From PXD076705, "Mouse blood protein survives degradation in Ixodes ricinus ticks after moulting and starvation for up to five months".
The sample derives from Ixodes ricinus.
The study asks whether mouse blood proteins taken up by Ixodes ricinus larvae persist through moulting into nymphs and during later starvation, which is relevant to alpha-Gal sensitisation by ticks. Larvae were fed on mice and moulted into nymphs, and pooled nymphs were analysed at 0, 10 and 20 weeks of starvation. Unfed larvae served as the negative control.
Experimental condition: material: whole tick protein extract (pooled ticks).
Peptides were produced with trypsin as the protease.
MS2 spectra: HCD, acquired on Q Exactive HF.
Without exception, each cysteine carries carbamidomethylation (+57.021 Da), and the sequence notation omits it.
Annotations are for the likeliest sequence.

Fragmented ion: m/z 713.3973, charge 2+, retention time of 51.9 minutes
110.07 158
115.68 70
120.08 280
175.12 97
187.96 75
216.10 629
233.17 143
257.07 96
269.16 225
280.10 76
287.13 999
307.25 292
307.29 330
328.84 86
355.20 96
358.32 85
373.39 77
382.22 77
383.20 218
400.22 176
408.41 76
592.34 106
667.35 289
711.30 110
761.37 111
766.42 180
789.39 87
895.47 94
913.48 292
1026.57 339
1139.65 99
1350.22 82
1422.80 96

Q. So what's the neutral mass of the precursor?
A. 1424.780 Da, from (m/z − 1.00728) × 2.

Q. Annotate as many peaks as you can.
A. 269.16 = y2; 383.20 = y3; 667.35 = y6; 766.42 = y7; 913.48 = y8; 1026.57 = y9; 1139.65 = y10; 216.10 = b2; 287.13 = b3; 400.22 = b4; 110.07 = Imm-H; 120.08 = Imm-F

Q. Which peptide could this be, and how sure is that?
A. TNAILFVGQVNHL (prob. 0.99)

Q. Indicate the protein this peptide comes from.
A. Iripin-3 (A0A0K8RCY5), residues 381 to 393.